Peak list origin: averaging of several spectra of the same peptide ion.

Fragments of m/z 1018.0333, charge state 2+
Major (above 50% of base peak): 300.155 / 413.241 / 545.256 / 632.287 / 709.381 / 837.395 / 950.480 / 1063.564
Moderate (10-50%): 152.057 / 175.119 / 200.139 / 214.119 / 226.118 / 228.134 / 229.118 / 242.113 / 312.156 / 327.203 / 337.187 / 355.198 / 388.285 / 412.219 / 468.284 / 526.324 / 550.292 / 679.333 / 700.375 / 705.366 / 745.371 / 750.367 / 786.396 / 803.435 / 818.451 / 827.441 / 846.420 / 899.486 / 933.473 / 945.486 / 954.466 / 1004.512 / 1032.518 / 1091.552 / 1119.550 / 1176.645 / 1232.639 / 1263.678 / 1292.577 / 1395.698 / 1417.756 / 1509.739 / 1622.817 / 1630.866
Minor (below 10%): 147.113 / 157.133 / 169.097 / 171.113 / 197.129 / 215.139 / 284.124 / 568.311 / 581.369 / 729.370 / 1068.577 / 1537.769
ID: DIALLNYLSSVTLSPADKD
Reliability: 0.99
Theoretical neutral mass: 2034.0521 Da; Intensity explained: 46%; Protein: Transcriptional regulatory protein RcsB (rcsB, P0DMC7); Taxon: Escherichia coli
Assignments:
169.097  int(PA)
197.129  int(TL-H2O)
200.139  int(LN-CO)
215.139  int(TL)
228.134  int(LN)
229.118  b2
284.124  int(PAD)
300.155  b3
412.219  int(PADK)
413.241  b4
526.324  b5
545.256  y5
632.287  y6
745.371  y7
786.396  b7-NH3
803.435  b7
846.420  y8
899.486  b8-NH3
945.486  y9
1032.518  y10
1119.550  y11
1232.639  y12
1395.698  y13
1509.739  y14
1622.817  y15

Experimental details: The sample comes from Escherichia coli. Peptides were fragmented with HCD.